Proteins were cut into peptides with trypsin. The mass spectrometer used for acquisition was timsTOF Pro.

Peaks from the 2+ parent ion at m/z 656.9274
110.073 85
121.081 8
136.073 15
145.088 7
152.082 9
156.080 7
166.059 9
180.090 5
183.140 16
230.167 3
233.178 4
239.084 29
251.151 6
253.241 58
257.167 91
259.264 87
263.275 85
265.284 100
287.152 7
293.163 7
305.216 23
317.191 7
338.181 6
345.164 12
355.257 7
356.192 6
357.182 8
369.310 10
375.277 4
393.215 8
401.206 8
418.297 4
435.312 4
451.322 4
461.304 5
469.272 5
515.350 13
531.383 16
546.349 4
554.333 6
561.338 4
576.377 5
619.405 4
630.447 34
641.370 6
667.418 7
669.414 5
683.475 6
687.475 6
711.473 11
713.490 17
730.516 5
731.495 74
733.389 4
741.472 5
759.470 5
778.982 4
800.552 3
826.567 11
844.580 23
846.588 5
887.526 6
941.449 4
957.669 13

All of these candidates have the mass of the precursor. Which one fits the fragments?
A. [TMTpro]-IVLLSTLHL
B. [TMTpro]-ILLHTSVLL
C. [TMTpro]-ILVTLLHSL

Option: C; peptide: [TMTpro]-ILVTLLHSL. For the b and y ions, the match counts are 2 for A, 2 for B and 8 for C.

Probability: 0.99
Fragment ions: 356.192 (y3), 469.272 (y4), 418.297 (b1), 531.383 (b2), 630.447 (b3), 731.495 (b4), 844.580 (b5), 957.669 (b6), 338.181 (y3-H2O), 713.490 (b4-H2O), 826.567 (b5-H2O), 110.073 (imm. H), 305.216 (cleaved tag)